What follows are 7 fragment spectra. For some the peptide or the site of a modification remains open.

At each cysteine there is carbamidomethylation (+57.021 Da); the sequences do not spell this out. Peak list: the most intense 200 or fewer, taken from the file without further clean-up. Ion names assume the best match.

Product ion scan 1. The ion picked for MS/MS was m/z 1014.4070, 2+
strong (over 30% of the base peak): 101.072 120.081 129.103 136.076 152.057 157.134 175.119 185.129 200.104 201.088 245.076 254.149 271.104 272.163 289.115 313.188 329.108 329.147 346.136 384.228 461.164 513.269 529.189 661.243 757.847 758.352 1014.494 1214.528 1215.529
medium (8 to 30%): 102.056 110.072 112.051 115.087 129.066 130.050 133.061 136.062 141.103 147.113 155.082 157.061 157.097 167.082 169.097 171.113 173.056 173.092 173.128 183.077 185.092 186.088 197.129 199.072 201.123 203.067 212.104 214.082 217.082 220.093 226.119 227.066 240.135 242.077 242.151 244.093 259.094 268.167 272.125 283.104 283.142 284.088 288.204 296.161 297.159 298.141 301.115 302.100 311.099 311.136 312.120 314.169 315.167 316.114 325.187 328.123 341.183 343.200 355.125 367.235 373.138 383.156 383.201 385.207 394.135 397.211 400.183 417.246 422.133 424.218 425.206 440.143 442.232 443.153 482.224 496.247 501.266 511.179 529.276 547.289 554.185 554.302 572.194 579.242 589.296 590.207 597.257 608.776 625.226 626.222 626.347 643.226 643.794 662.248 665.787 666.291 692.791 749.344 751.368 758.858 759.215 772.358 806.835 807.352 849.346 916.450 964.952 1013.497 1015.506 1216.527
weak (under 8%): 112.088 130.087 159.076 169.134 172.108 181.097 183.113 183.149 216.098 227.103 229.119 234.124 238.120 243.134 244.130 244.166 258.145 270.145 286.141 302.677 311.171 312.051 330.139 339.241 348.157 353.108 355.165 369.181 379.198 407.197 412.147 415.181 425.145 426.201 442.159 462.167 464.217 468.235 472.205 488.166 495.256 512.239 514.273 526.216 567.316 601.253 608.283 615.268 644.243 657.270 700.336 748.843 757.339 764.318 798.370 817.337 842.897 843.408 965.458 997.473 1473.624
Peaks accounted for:
133.061,y1 +N
220.093,y2 +S
759.215,y7
185.129,b2 +AL
313.188,b3 +Q
384.228,b4 +A
513.269,b5 +E
626.347,b6 +L
203.067,y2-NH3
289.115,y3-H3PO4
346.136,y4-H3PO4
461.164,y5-H3PO4
590.207,y6-H3PO4
661.243,y7-H3PO4
817.337,y9-H3PO4
296.161,b3-NH3
495.256,b5-H2O
496.247,b5-NH3
157.134,a2
244.093,ADG internal
272.125,DGV internal
284.088,GDE-H2O internal
286.141,LGD internal
302.100,GDE internal
311.136,QAE-H2O internal
316.114,DEA internal
329.147,QAE internal
373.138,GDEA internal
415.181,ELGD internal
442.232,LQAE internal
101.072,immonium Q
102.056,immonium E
462.167,y5-H3PO4+i
514.273,b5+i
662.248,y7-H3PO4+i
Putative peptide: ALQAELGDEADGVAEDGS(+79.97)SN
Estimated confidence: 0.98
Molecular formula: C77H123N22O40P
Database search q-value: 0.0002
Protein: tRNA pseudouridine synthase 1 (NCU07528, U9W3P8)

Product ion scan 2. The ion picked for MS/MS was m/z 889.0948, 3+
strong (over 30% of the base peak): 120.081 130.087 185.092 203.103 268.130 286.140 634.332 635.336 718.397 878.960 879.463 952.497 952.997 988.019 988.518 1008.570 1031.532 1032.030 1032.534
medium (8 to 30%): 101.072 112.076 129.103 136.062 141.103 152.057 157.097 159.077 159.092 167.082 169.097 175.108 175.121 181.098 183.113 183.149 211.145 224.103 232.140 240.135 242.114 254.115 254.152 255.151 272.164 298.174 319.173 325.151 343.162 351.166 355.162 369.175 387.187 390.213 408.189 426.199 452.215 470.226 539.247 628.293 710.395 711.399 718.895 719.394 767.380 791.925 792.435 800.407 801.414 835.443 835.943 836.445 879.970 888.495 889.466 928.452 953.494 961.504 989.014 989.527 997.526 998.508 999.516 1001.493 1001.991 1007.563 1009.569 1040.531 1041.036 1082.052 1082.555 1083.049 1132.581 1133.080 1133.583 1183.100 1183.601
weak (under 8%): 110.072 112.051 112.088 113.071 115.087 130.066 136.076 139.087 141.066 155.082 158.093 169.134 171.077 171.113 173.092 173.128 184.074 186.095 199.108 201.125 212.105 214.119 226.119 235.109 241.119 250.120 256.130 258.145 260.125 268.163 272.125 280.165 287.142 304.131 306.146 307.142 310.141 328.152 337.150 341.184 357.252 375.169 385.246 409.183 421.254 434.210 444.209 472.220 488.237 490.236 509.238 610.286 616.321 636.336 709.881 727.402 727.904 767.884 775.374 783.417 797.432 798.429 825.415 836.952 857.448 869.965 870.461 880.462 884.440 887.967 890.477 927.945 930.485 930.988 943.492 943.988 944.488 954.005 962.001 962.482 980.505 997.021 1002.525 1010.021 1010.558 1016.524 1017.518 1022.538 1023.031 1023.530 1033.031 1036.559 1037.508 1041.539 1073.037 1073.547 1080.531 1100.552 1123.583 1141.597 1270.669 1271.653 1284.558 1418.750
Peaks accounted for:
175.121,y1 +R
232.140,y2 +G
319.173,y3 +S
390.213,y4 +A
634.332,y6 +PF
767.380,y14^2
927.945,y17^2 +SSF
1001.493,y18^2 +F
1080.531,y20^2 +SA
203.103,b2 +TT
884.440,b17^2
158.093,y1-NH3
616.321,y6-H2O
800.407,y8-H3PO4
998.508,y10-H3PO4
718.397,y14-H3PO4^2
791.925,y15-H3PO4^2
835.443,y16-H3PO4^2
878.960,y17-H3PO4^2
952.497,y18-H3PO4^2
988.019,y19-H3PO4^2
1031.532,y20-H3PO4^2
1082.052,y21-H3PO4^2
1132.581,y22-H3PO4^2
1183.100,y23-H3PO4^2
185.092,b2-H2O
286.140,b3-H2O
387.187,b4-H2O
488.237,b5-H2O
825.415,b16-NH3^2
175.108,a2
141.066,SA-H2O internal
141.103,PA-CO internal
159.077,SA internal
169.097,PA internal
171.113,PT-CO internal
181.098,PT-H2O internal
199.108,PT internal
235.109,FS internal
242.114,TSA-H2O internal
260.125,TSA internal
306.146,SAF internal
112.088,immonium R-NH3
120.081,immonium F
186.095,b2-H2O+i
287.142,b3-H2O+i
635.336,y6+i
636.336,y6+2i
718.895,y14-H3PO4^2+i
719.394,y14-H3PO4^2+2i
767.884,y14^2+i
801.414,y8-H3PO4+i
835.943,y16-H3PO4^2+i
836.445,y16-H3PO4^2+2i
836.952,y16-H3PO4^2+3i
879.463,y17-H3PO4^2+i
879.970,y17-H3PO4^2+2i
928.452,y17^2+i
952.997,y18-H3PO4^2+i
953.494,y18-H3PO4^2+2i
988.518,y19-H3PO4^2+i
989.014,y19-H3PO4^2+2i
999.516,y10-H3PO4+i
1001.991,y18^2+i
1032.030,y20-H3PO4^2+i
1032.534,y20-H3PO4^2+2i
1033.031,y20-H3PO4^2+3i
1082.555,y21-H3PO4^2+i
1083.049,y21-H3PO4^2+2i
1133.080,y22-H3PO4^2+i
1133.583,y22-H3PO4^2+2i
1183.601,y23-H3PO4^2+i
Putative peptide: TTTTTSAFSSFPAIRPTPS(+79.97)PFASGR
Estimated confidence: 0.90
Also possible: TTTTTSAFSSFPAIRPT(+79.97)PSPFASGR - 0.05
Same sequence; the site is what is uncertain.
Molecular formula: C115H178N31O40P
Protein: UBA/TS-N domain-containing protein (NCU03622, Q1K7R1)

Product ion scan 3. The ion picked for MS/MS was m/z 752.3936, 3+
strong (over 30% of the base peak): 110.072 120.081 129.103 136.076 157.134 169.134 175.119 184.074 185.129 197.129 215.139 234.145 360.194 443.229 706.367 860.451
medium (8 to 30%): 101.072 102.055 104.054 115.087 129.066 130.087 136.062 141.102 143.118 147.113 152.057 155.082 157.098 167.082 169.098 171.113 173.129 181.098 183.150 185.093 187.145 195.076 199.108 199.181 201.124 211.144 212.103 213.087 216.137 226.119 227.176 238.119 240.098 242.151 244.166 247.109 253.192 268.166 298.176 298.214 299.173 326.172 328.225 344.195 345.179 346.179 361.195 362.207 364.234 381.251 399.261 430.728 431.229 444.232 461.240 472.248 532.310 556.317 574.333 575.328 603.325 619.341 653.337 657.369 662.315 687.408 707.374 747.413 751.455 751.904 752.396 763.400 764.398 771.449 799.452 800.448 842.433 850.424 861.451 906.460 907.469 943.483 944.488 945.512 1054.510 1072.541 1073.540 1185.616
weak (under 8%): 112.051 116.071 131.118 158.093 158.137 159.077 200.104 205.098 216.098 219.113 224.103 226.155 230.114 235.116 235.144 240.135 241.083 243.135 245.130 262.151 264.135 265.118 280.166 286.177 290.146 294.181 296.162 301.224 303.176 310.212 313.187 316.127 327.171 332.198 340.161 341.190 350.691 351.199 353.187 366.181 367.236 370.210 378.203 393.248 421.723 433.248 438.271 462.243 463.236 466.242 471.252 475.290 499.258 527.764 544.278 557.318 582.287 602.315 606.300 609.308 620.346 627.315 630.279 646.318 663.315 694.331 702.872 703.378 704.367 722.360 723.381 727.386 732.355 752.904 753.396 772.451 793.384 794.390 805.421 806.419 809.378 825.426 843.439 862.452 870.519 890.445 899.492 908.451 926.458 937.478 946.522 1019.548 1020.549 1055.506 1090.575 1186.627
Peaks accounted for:
147.113,y1 +K
234.145,y2 +S
362.207,y3 +Q
475.290,y4 +L
532.310,y5 +G
619.341,y6 +S
706.367,y7 +S
763.400,y8 +G
860.451,y9 +P
430.728,y9^2
185.129,b2 +AL
298.214,b3 +I
399.261,b4 +T
129.103,y1-H2O
130.087,y1-NH3
216.137,y2-H2O
344.195,y3-H2O
345.179,y3-NH3
602.315,y6-NH3
842.433,y9-H2O
421.723,y9-H2O^2
943.483,y10-H3PO4
472.248,y10-H3PO4^2
1185.616,y12-H3PO4
381.251,b4-H2O
157.134,a2
752.396,precursor^3
280.166,TPV-H2O internal
298.176,TPV internal
299.173,GLQ internal
310.212,LIT-H2O internal
328.225,LIT internal
360.194,PVY internal
378.203,YTL internal
461.240,TPVY internal
687.408,PVYTLL internal
101.072,immonium Q
102.055,immonium E
136.076,immonium Y
158.137,a2+i
346.179,y3-NH3+i
361.195,PVY internal+i
431.229,y9^2+i
462.243,TPVY internal+i
620.346,y6+i
707.374,y7+i
764.398,y8+i
843.439,y9-H2O+i
861.451,y9+i
862.452,y9+2i
944.488,y10-H3PO4+i
1186.627,y12-H3PO4+i
Putative peptide: ALITPVYTLLET(+79.97)PGSSGLQSK
Estimated confidence: 0.98
Molecular formula: C98H164N23O35P
Protein: WD repeat protein (NCU01658, V5INC4)

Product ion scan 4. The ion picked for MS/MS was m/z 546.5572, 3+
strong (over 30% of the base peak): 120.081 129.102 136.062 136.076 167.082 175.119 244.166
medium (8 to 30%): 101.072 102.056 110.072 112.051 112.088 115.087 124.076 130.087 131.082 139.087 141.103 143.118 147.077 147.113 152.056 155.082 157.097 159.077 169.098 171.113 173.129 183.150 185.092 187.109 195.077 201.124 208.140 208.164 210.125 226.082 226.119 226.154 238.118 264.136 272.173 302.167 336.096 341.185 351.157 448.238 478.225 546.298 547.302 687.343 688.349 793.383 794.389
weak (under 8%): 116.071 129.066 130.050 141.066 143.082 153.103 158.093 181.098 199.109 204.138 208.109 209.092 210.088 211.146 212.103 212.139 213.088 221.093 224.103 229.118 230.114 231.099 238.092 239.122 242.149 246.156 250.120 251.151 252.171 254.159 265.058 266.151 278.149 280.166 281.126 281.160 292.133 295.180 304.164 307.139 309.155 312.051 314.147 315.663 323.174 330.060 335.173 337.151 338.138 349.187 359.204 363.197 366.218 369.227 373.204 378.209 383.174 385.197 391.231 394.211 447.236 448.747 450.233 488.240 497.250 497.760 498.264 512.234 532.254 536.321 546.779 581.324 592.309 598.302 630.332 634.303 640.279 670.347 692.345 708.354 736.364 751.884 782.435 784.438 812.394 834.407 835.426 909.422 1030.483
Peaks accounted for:
147.113,y1 +K
244.166,y2 +P
391.231,y3 +F
592.309,y5 +NS
736.364,y7 +GS
793.383,y8 +G
157.097,b2 +GV
130.087,y1-NH3
226.154,y2-H2O
139.087,b2-H2O
226.119,b3-H3PO4
323.174,b4-H3PO4
394.211,b5-H3PO4
129.102,a2
336.096,S(+79.97)PA internal
120.081,immonium F
794.389,y8+i
Putative peptide: GVS(+79.97)PASS(+79.97)VGGSNSFPK
Estimated confidence: 0.65
Also possible: GVS(+79.97)PAS(+79.97)SVGGSNSFPK - 0.25; GVSPAS(+79.97)S(+79.97)VGGSNSFPK - 0.05
Same sequence; the site is what is uncertain.
Protein: Tetratricopeptide repeat protein 1 (NCU00095, Q7RYN3)

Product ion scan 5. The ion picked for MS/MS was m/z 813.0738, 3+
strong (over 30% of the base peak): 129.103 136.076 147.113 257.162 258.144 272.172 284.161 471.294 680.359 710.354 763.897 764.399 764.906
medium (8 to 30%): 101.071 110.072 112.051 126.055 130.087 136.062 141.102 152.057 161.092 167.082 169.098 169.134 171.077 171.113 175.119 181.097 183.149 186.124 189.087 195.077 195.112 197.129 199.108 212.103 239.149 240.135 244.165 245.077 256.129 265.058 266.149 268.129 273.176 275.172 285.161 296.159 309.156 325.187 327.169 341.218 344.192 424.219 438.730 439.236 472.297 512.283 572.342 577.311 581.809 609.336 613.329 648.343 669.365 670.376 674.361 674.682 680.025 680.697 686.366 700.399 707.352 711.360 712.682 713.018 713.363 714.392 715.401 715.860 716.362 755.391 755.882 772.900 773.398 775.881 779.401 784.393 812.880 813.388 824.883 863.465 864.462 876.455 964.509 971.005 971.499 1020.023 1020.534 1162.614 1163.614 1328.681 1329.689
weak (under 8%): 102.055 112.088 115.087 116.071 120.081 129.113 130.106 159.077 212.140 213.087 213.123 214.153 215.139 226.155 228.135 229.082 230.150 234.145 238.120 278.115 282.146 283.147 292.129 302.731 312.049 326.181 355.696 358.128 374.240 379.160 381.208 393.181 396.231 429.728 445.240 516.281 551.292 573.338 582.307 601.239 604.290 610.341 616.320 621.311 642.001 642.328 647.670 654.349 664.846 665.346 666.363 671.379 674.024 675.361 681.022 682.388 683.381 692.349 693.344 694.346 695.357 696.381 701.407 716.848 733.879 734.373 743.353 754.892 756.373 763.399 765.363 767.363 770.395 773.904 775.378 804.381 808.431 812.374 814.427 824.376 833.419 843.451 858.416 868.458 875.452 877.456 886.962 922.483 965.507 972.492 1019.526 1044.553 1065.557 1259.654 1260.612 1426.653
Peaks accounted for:
147.113,y1 +K
275.172,y2 +Q
374.240,y3 +V
471.294,y4 +P
572.342,y5 +T
700.399,y6 +Q
863.465,y7 +Y
964.509,y8 +T
1065.557,y9 +T
1162.614,y10 +P
581.809,y10^2
1426.653,y12 +PS(+79.97)
712.682,y20^3
189.087,b2 +TS
654.349,b7
129.103,y1-H2O
130.087,y1-NH3
257.162,y2-H2O
258.144,y2-NH3
682.388,y6-H2O
616.320,y11-H3PO4^2
1328.681,y12-H3PO4
664.846,y12-H3PO4^2
843.451,y16-H3PO4^2
886.962,y17-H3PO4^2
922.483,y18-H3PO4^2
971.005,y19-H3PO4^2
1019.526,y20-H3PO4^2
171.077,b2-H2O
284.161,b3-H2O
764.399,b9-H2O
161.092,a2
238.120,PAS-H2O internal
256.129,PAS internal
266.149,PPA internal
309.156,QTP-H2O internal
325.187,PVQ internal
327.169,QTP internal
344.192,SAGK internal
424.219,PPASA internal
512.283,PASAGK internal
101.071,immonium Q
136.076,immonium Y
130.106,y1-H2O+i
472.297,y4+i
582.307,y10^2+i
665.346,y12-H3PO4^2+i
701.407,y6+i
713.018,y20^3+i
864.462,y7+i
965.507,y8+i
971.499,y19-H3PO4^2+i
1163.614,y10+i
1329.689,y12-H3PO4+i
Putative peptide: TSLPPASAGKTPS(+79.97)PTTYQTPVQK
Estimated confidence: 0.45
Also possible: TSLPPASAGKT(+79.97)PSPTTYQTPVQK - 0.25; TS(+79.97)LPPASAGKTPSPTTYQTPVQK - 0.15; T(+79.97)SLPPASAGKTPSPTTYQTPVQK - 0.05
Same sequence; the site is what is uncertain.
Protein: Coronin (crn, Q7RXM4)

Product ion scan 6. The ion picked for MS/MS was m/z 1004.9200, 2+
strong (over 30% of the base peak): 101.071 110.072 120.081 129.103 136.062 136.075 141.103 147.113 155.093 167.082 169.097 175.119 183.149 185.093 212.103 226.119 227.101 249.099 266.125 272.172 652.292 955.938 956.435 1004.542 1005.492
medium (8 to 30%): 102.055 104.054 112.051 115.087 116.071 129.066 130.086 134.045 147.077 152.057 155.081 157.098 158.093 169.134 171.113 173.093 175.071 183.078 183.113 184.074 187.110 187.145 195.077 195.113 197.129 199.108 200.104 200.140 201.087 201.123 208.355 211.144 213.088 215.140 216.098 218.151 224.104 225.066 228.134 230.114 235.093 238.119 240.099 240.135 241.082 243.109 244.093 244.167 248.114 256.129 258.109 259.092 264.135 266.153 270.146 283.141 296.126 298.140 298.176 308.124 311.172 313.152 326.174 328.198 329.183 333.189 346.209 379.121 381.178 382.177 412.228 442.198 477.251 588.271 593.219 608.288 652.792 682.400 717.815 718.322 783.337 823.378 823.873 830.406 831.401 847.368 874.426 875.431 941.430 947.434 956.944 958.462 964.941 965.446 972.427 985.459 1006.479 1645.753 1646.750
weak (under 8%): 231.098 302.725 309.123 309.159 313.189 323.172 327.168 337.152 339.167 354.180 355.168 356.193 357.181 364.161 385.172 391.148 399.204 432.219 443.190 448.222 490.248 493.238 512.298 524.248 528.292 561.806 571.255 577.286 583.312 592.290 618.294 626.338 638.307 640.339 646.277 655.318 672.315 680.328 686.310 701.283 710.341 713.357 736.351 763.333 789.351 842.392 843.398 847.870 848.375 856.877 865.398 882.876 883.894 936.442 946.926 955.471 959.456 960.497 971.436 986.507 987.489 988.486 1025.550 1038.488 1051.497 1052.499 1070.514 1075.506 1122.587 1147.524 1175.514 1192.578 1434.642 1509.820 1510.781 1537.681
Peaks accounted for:
147.113,y1 +K
218.151,y2 +A
346.209,y3 +Q
477.251,y4 +M
608.288,y5 +M
736.351,y6 +Q
865.398,y7 +E
266.125,b2 +HQ
701.283,b12^2
129.103,y1-H2O
130.086,y1-NH3
200.140,y2-H2O
201.123,y2-NH3
328.198,y3-H2O
329.183,y3-NH3
1645.753,y15-H3PO4
823.378,y15-H3PO4^2
248.114,b2-H2O
249.099,b2-NH3
1175.514,b11-H3PO4
588.271,b11-H3PO4^2
652.292,b12-H3PO4^2
717.815,b13-H3PO4^2
783.337,b14-H3PO4^2
882.876,b16-H3PO4^2
955.938,precursor-H3PO4^2
391.148,QMM internal
101.071,immonium Q
102.055,immonium E
104.054,immonium M
110.072,immonium H
652.792,b12-H3PO4^2+i
718.322,b13-H3PO4^2+i
823.873,y15-H3PO4^2+i
956.435,precursor-H3PO4^2+i
956.944,precursor-H3PO4^2+2i
1646.750,y15-H3PO4+i
Putative peptide: HQPS(+79.97)RGSNEAEQMMQAK
Estimated confidence: 0.65
Also possible: HQPSRGS(+79.97)NEAEQMMQAK - 0.25
Same sequence; the site is what is uncertain.
Protein: Uncharacterized protein (NCU00541, V5IQL3)

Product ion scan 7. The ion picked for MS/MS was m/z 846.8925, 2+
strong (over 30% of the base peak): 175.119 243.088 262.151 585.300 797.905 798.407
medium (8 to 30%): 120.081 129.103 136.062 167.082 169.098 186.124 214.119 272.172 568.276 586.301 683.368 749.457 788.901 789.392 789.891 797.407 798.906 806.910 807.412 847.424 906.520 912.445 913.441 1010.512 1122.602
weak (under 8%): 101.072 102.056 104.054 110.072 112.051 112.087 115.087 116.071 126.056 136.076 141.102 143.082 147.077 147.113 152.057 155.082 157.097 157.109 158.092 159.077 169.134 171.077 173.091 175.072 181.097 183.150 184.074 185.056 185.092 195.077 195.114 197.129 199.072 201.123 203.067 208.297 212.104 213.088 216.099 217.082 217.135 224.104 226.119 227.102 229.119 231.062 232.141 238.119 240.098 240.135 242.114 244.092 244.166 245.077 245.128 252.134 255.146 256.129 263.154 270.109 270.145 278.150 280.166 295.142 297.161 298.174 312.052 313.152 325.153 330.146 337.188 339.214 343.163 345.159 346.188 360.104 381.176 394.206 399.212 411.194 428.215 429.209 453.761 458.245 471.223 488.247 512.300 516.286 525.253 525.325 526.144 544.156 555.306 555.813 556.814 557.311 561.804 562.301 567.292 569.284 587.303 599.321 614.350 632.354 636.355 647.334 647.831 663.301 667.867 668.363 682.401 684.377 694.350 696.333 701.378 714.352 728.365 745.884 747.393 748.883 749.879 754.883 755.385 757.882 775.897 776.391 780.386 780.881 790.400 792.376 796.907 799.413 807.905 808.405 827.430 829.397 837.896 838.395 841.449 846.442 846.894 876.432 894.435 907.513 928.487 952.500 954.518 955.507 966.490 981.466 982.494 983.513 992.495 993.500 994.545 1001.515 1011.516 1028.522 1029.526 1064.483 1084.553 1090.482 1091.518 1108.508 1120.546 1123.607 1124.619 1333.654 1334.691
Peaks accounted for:
175.119,y1 +R
262.151,y2 +S
488.247,y4 +PE
585.300,y5 +P
912.445,y8 +PTE
214.119,b2 +NV
345.159,b3 +M
458.245,b4 +I
614.350,b5 +R
157.109,y1-H2O
158.092,y1-NH3
245.128,y2-NH3
471.223,y4-NH3
567.292,y5-H2O
568.276,y5-NH3
696.333,y6-H2O
894.435,y8-H2O
981.466,y9-H3PO4
683.368,b6-H3PO4
1010.512,b9-H3PO4
1090.482,b9-H2O
1333.654,b12-H3PO4
186.124,a2
797.905,precursor-H3PO4^2
837.896,precursor-H2O^2
846.894,precursor^2
102.056,immonium E
104.054,immonium M
112.087,immonium R-NH3
263.154,y2+i
569.284,y5-NH3+i
586.301,y5+i
587.303,y5+2i
684.377,b6-H3PO4+i
798.407,precursor-H3PO4^2+i
798.906,precursor-H3PO4^2+2i
799.413,precursor-H3PO4^2+3i
838.395,precursor-H2O^2+i
913.441,y8+i
1011.516,b9-H3PO4+i
Putative peptide: NVMIRS(+79.97)PTEPPESR
Estimated confidence: 0.99
Molecular formula: C67H114N21O26PS
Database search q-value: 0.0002
Protein: Apopolysialoglycoprotein (NCU02006, Q7SFM6)

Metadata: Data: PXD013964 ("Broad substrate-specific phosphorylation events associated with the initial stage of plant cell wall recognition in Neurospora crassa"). Origin (species): Neurospora crassa. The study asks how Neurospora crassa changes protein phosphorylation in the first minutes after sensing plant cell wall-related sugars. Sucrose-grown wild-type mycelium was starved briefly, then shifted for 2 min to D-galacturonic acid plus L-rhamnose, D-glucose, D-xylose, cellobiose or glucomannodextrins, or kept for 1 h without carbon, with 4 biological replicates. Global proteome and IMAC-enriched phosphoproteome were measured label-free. The protease here was trypsin. Acquisition was done on Q Exactive.